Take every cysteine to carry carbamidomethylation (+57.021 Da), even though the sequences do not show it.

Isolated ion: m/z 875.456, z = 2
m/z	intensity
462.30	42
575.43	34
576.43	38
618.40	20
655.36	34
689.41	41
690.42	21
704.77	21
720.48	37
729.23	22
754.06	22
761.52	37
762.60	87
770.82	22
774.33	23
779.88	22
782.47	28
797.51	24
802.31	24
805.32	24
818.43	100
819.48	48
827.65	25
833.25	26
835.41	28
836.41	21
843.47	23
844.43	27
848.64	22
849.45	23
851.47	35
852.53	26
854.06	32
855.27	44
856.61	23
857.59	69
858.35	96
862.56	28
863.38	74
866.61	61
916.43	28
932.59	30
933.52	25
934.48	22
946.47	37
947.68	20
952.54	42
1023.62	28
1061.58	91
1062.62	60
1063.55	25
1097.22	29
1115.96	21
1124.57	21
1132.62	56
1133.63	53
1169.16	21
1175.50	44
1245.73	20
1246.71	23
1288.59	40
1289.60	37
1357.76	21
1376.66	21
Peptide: LIYDLADQGGELSSLR
How sure: 99%
Calculated mass: 1748.8945 Da
Share of listed intensity explained: 41%
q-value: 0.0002
Protein: Histidine--tRNA ligase, cytoplasmic (KP509_23G033300, A0A8T2S1R0)
Residues: 89-104
Observed mass: 1748.897 Da
Peak identities: 462.30 (y(4)); 575.43 (y(5)); 618.40 (b(5)); 689.41 (b(6)); 690.42 (b(6) isotope); 761.52 (y(7)); 762.60 (y(14)(2+)); 818.43 (y(8)); 819.48 (y(8) isotope); 866.61 (prec-18(2+)); 932.59 (b(8)); 946.47 (y(9)); 1061.58 (y(10)); 1062.62 (y(10) isotope); 1132.62 (y(11)); 1175.50 (b(11)); 1245.73 (y(12)); 1288.59 (b(12)); 1289.60 (b(12) isotope); 1357.76 (b(13)-18)

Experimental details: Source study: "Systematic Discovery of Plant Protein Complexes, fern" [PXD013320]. Species: Ceratopteris richardii. Conditions of this sample: run type: fraction series; material: frond extract; extract: native extract, size exclusion chromatography. Proteins were subjected to digestion with trypsin. Source instrument: Orbitrap Fusion. The fragment scans are low resolution (about ±0.5 m/z).